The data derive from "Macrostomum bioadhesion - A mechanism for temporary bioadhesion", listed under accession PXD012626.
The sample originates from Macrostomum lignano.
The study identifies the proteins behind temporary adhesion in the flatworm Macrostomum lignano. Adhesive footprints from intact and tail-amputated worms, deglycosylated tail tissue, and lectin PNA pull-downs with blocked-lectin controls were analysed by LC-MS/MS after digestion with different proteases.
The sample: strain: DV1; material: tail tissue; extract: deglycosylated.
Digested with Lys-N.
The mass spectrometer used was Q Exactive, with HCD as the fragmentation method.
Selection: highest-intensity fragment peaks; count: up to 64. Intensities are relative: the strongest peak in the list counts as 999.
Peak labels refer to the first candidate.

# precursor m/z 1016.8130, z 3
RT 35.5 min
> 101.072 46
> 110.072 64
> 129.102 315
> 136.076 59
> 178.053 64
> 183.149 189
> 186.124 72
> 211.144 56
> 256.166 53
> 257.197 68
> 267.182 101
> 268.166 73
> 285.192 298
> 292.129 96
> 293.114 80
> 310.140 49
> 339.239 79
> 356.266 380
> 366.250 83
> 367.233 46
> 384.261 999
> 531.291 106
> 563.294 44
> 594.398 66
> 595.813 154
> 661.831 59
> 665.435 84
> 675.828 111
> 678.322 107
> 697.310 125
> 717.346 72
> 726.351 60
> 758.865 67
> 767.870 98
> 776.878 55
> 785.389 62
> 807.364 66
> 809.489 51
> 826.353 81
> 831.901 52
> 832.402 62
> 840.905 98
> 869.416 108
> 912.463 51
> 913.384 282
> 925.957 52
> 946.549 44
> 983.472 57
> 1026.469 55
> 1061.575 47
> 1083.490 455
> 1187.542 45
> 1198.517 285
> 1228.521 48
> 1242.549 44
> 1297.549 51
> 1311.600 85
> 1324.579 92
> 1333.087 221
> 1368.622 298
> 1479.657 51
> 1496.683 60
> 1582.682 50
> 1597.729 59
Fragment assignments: 101.072 [immonium Q], 110.072 [immonium H], 136.076 [immonium Y], 183.149 [int PL-CO], 186.124 [b2], 211.144 [int PL], 256.166 [int GVV], 257.197 [a3], 267.182 [b3-H2O], 268.166 [b3-NH3], 285.192 [b3], 292.129 [y2-H2O], 293.114 [y2-NH3], 310.140 [y2], 356.266 [a4], 366.250 [b4-H2O], 367.233 [b4-NH3], 384.261 [b4], 531.291 [b11^2], 563.294 [int PLAGSH], 594.398 [b6], 595.813 [b12^2], 665.435 [b7], 675.828 [b13^2], 697.310 [y5], 717.346 [b14-H2O^2], 726.351 [b14^2], 767.870 [b15-H2O^2], 776.878 [b15^2], 809.489 [b9], 826.353 [y6], 831.901 [b16-H2O^2], 832.402 [b16-H2O^2 isotope], 840.905 [b16^2], 869.416 [b17^2], 913.384 [y7], 925.957 [b18^2], 946.549 [b10], 983.472 [b19^2], 1026.469 [y8], 1061.575 [b11], 1083.490 [y9], 1198.517 [y10], 1311.600 [y11], 1324.579 [y24-NH3^2], 1333.087 [y24^2], 1368.622 [y12], 1479.657 [y13-NH3], 1496.683 [y13], 1597.729 [y14]
First choice: KGVVPLAGSHDEC[Carbamidomethyl]TTQGLDGLSERC[Carbamidomethyl]AQY - high, 99%
Chemical formula: C126H202N38O46S2
Theoretical neutral mass: 3047.4077 Da
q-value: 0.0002
Protein match: Fructose-bisphosphate aldolase (A0A1I8GQU2)
Protein positions: 111-138
Precursor neutral mass: 3047.417 Da
Order not shown by the fragments: K1-G2, P5-L6, G8-S9, R24-A26, Q27-Y28